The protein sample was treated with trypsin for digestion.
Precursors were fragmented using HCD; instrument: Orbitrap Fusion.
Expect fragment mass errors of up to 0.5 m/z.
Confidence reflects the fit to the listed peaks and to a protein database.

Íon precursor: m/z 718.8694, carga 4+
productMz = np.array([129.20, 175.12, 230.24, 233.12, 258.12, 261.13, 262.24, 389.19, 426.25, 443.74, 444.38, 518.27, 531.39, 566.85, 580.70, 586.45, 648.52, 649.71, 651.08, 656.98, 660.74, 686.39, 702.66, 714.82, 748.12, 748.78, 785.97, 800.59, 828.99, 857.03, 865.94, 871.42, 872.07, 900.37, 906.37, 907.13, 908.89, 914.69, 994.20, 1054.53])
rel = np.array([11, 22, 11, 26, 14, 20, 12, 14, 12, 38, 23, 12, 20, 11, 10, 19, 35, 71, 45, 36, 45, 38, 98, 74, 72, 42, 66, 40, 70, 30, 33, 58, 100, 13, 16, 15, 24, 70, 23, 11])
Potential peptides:
1. MEQELHHRVIGQNEAVDAVSNAIRR (confident)
Molecular formula: C119H198N42O39S | Monoisotopic mass: 2871.4522 Da | Precursor error: -1.3 ppm | Bonds covered: 16 of 24 | Neutral mass: 2871.448 Da | Order taken from the database: G11-N13, A15-D17, A18-N21, I23-R24
Fragment matches: 702.66 is y_19+++, 748.12 is y_20+++, 828.99 is y_22+++, 914.69 is y_24+++, 785.97 is y_21+++, 651.08 is y_12++, 800.59 is y_15++, 656.98 is y_18+++, 857.03 is y_16++, 233.12 is a_2, 444.38 is y_3, 994.20 is b_17++, 175.12 is y_1, 261.13 is b_2, 531.39 is b_8++, 586.45 is y_11++, 906.37 is y_17++, 258.12 is y_4++, 389.19 is b_3, 900.37 is b_24+++, 518.27 is b_4, 426.25 is y_3-H2O, 580.70 is b_9++